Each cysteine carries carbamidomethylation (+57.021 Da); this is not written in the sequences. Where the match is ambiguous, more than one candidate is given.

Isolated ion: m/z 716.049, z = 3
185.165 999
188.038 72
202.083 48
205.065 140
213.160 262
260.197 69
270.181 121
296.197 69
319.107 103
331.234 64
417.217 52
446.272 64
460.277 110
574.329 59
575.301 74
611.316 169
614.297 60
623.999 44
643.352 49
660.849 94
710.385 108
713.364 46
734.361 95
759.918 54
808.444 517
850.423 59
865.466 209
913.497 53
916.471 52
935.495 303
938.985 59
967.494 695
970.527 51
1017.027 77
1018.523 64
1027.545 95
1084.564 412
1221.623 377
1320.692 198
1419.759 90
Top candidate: LVGM[Oxidation]NPVVVHGGGPQIDEALK
P(correct): 99%
Modified residues: oxidation on M4 | Intensity explained: 89% | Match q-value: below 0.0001 | Source protein: Acetylglutamate kinase (argB, Q0KF61) | Order not shown by the fragments: P14-I16, L20-K21
Peak identities: 185.165 is a2 | 205.065 is int(GM[Oxidation]) | 213.160 is b2 | 260.197 is y2 | 270.181 is b3 | 296.197 is int(PVV) | 319.107 is int(GM[Oxidation]N) | 331.234 is y3 | 417.217 is b4 | 460.277 is y4 | 575.301 is y5 | 611.316 is y12²⁺ | 660.849 is y13²⁺ | 710.385 is y14²⁺ | 759.918 is y15²⁺ | 808.444 is y16²⁺ | 865.466 is y17²⁺ | 913.497 is y8 | 935.495 is y19-CH4SO²⁺ | 938.985 is y18²⁺ | 967.494 is y19²⁺ | 970.527 is y9 | 1017.027 is y20²⁺ | 1027.545 is y10 | 1084.564 is y11 | 1221.623 is y12 | 1320.692 is y13 | 1419.759 is y14

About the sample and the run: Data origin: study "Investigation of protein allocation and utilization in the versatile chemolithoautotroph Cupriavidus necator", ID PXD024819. The sample originates from Cupriavidus necator H16. The protease used was trypsin. Recorded with HCD fragmentation (instrument: Q Exactive HF).